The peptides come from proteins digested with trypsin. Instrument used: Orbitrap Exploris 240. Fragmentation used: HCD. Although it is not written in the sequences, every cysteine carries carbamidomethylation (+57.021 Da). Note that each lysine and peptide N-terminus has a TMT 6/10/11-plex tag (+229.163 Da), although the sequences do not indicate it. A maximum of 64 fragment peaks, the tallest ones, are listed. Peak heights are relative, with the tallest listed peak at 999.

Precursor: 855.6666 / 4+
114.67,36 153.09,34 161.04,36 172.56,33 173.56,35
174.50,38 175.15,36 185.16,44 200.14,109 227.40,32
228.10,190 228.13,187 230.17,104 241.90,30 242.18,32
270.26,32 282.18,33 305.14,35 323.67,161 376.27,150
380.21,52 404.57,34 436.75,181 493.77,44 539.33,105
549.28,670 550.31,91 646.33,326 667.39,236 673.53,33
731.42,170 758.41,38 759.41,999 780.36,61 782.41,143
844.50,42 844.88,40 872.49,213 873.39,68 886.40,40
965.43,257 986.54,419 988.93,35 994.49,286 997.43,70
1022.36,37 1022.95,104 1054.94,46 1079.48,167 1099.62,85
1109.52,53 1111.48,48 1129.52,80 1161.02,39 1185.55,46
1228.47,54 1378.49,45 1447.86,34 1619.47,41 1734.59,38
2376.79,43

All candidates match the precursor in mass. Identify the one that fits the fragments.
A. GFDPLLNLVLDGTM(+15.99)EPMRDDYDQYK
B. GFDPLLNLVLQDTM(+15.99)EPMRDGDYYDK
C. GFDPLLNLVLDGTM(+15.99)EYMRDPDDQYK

C, sequence GFDPLLNLVLDGTM(+15.99)EYMRDPDDQYK.

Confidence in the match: firm
Ion assignments: 759.41 b5, 549.28 b3, 986.54 b7, 646.33 b4, 994.49 y6, 965.43 y14-CH4SO(2+), 667.39 y3, 872.49 b6, 228.13 internal-LN, 731.42 a5, 1079.48 y16-CH4SO(2+), 376.27 y1, 782.41 y4, 200.14 internal-LN-CO, 539.33 y2, 1022.95 y15-CH4SO(2+), 230.17 cleaved tag, 1099.62 b8, 997.43 y14(2+), 780.36 y10(2+), 1109.52 y7, 1111.48 y16(2+), 1054.94 y15(2+), 844.50 a6, 844.88 y11(2+), 1161.02 y17(2+)